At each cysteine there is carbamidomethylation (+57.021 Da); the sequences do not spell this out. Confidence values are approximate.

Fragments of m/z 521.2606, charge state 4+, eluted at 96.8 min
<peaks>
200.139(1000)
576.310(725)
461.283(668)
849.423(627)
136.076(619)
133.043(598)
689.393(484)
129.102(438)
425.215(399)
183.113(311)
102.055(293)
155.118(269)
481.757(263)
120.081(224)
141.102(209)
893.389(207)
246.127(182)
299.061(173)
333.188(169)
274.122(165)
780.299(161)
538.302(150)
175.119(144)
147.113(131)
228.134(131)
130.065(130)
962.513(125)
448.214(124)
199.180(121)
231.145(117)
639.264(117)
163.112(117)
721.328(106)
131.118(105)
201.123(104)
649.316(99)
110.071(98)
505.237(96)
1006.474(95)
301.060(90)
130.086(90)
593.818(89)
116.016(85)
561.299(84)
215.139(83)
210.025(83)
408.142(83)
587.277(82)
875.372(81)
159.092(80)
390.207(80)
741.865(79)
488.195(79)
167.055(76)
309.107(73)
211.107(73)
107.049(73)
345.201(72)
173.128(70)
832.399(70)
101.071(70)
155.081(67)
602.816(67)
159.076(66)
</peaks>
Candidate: NLN(deam)EKDYELLCLDGTRK, probable
Mass error: +1.6 ppm; Matched intensity: 64%; Backbone bonds with an ion: 10 of 16; Taxon: Homo sapiens; Observed mass: 2081.013 Da
Peak annotations: imm. E at 102.055, y1-H2O at 129.102, y1-NH3 at 130.086, imm. C(cam) at 133.043, imm. Y at 136.076, y1 at 147.113, internal GT at 159.076, a2 at 200.139, b2-NH3 at 211.107, b2 at 228.134, y4++ at 231.145, internal LC-CO at 246.127, internal LC at 274.122, y6++ at 345.201, internal DYE at 408.142, y7++ at 425.215, y4 at 461.283, y8++ at 481.757, internal N(deam)EKD at 488.195, y9++ at 538.302, y5 at 576.310, y10-H2O++ at 593.818, y10++ at 602.816, y6 at 689.393, y12++ at 741.865, y7-NH3 at 832.399, y7 at 849.423, y8 at 962.513

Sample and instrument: Taxonomy: Homo sapiens. The protease here was trypsin. These are HCD spectra.